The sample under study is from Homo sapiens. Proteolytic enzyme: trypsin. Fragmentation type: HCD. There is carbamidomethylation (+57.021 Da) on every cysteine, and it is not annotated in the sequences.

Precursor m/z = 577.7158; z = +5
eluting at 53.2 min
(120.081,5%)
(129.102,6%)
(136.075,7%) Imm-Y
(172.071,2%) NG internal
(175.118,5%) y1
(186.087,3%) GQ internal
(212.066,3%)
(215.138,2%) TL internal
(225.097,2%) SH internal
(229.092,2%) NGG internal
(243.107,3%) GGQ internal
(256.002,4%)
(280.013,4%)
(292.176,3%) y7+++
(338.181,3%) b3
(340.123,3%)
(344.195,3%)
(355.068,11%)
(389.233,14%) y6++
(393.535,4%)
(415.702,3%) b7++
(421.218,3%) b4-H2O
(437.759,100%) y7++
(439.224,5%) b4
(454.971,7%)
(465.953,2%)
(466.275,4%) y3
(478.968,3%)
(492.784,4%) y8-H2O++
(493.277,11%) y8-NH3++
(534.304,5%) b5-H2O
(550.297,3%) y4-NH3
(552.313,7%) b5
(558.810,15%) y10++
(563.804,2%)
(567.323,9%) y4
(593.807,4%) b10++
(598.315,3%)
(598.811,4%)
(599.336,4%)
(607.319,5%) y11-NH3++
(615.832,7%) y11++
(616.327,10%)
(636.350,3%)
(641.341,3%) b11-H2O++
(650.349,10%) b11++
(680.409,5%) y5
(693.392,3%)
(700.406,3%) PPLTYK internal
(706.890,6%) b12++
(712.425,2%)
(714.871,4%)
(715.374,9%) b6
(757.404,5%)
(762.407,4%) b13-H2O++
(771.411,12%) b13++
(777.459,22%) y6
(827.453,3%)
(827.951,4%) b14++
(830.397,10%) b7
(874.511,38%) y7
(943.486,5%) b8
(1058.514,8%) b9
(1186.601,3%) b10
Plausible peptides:
- ISHTLYDLDKIIELNGGQPPLTYKR, probability 99%
Mods: none; Theoretical neutral mass: 2883.5494 Da; Precursor mass error: -2.4 ppm; Bonds covered: 19 of 24; Source protein: Cryptochrome-1 (CRY1, Q16526); Protein's organism: Homo sapiens; Stretches of unproven order: I1-H3, G16-Q18, Y23-K24